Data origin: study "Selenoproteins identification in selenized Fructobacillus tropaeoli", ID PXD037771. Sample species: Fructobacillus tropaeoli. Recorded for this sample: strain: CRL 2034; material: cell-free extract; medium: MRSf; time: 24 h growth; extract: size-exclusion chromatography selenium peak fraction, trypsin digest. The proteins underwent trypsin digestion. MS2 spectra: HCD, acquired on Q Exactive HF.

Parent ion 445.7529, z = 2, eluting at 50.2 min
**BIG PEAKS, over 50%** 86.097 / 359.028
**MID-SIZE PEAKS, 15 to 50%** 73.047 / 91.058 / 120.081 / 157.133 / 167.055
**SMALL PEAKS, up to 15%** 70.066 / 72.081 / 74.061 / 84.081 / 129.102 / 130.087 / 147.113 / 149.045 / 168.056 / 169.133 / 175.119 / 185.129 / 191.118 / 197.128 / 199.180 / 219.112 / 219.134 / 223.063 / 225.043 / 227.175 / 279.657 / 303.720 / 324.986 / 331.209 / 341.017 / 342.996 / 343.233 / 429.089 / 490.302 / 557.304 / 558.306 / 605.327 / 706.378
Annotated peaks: y1 at 147.113 | y3 at 343.233 | y4 at 490.302 | y5 at 605.327 | y6 at 706.378 | b2 at 185.129 | y1-H2O at 129.102 | y1-NH3 at 130.087 | a2 at 157.133 | imm. P at 70.066 | imm. V at 72.081 | imm. T at 74.061 | imm. K-NH3 at 84.081 | imm. L/I at 86.097 | imm. F at 120.081
Candidate sequences:
1. ALTDFPVK (99%)
Modified residues: none; Calculated monoisotopic mass: 889.4909 Da; Share of listed intensity explained: 38%; Bonds covered: 5 of 7; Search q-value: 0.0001; Stretches of unproven order: A1-L2, P6-V7